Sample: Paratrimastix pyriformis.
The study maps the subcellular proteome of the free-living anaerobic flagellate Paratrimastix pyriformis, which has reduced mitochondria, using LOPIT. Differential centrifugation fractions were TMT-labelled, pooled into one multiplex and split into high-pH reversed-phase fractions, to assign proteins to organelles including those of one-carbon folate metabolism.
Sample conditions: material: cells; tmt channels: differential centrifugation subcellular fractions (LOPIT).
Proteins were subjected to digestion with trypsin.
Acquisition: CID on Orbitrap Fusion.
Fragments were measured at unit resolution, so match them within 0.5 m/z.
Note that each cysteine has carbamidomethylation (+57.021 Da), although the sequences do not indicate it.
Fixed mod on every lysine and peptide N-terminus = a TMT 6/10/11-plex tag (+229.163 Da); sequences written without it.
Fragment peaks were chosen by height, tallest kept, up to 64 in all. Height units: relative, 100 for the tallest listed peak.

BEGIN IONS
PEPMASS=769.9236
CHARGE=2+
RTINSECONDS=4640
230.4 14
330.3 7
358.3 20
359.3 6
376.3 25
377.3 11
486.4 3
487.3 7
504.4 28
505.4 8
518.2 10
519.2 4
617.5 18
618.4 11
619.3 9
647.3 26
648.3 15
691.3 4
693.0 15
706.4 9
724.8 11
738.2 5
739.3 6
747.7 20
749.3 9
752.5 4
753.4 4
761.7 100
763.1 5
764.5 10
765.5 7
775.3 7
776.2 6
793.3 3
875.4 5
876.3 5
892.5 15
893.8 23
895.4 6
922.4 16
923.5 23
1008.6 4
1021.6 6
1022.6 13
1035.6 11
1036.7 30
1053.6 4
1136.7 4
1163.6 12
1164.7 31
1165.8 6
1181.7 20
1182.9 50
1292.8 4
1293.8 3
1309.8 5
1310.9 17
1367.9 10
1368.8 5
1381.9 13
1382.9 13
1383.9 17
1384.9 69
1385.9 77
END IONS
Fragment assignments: 330.3 (a1), 358.3 (b1), 376.3 (y1), 486.4 (y2-H2O), 487.3 (y2-NH3), 504.4 (y2), 505.4 (y2 iso1), 518.2 (b2), 519.2 (b2 iso1), 617.5 (y3), 647.3 (b3), 764.5 (y4), 775.3 (b4), 892.5 (y5), 922.4 (b5), 1021.6 (y6), 1035.6 (b6), 1163.6 (b7), 1181.7 (y7)
Peptide call: QCEQFLQK
How sure: very high, 99%
Modified residues: only the fixed ones
Theoretical neutral mass: 1537.8328 Da
Mass error: -0.1 ppm
Bonds covered: 7 of 7
From protein: N-alpha-acetyltransferase 25 (PAPYR_5013, A0ABQ8UIZ6)
Precursor neutral mass: 1537.833 Da